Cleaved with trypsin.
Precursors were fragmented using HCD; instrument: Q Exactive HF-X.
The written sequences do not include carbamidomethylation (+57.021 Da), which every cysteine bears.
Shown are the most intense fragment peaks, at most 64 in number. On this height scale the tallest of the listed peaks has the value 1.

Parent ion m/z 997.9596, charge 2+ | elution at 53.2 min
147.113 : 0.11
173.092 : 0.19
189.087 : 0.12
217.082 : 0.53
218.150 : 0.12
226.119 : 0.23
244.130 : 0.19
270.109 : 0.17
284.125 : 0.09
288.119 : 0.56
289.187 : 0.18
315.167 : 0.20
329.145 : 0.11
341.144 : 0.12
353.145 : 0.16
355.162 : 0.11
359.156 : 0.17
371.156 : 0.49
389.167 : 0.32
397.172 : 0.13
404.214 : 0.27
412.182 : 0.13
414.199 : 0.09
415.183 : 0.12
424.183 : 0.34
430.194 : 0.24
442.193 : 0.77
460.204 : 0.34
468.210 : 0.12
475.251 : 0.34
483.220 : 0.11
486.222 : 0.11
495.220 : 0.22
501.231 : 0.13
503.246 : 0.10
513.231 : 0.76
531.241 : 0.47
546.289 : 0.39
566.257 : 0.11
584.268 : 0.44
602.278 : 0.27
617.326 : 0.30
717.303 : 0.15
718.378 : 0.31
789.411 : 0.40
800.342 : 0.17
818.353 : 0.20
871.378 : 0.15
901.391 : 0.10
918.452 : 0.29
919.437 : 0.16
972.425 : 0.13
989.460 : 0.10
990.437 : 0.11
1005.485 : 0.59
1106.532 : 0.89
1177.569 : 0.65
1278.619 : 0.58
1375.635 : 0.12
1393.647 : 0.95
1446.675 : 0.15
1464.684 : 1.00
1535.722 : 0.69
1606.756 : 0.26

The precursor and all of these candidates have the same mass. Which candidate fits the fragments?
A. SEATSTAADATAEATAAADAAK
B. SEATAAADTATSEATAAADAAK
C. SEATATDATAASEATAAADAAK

Choice B (SEATAAADTATSEATAAADAAK). The b and y ions that match come to 14 for A, 28 for B and 19 for C.

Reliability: near certain
Peak labels: 147.11 y1 +K | 218.15 y2 +A | 289.19 y3 +A | 404.21 y4 +D | 475.25 y5 +A | 546.29 y6 +A | 617.33 y7 +A | 718.38 y8 +T | 789.41 y9 +A | 918.45 y10 +E | 1005.49 y11 +S | 503.25 y11++ | 1106.53 y12 +T | 1177.57 y13 +A | 1278.62 y14 +T | 1393.65 y15 +D | 1464.68 y16 +A | 1535.72 y17 +A | 1606.76 y18 +A | 217.08 b2 +SE | 288.12 b3 +A | 389.17 b4 +T | 460.20 b5 +A | 531.24 b6 +A | 602.28 b7 +A | 717.30 b8 +D | 818.35 b9 +T | 990.44 b11 +AT | 1375.64 y15-H2O | 1446.68 y16-H2O | 270.11 b3-H2O | 371.16 b4-H2O | 442.19 b5-H2O | 513.23 b6-H2O | 584.27 b7-H2O | 800.34 b9-H2O | 871.38 b10-H2O | 972.43 b11-H2O | 189.09 a2 | 173.09 int. AT | 226.12 int. ATA-H2O | 244.13 int. ATA | 315.17 int. ATAA | 329.15 int. AAAD | 359.16 int. AADT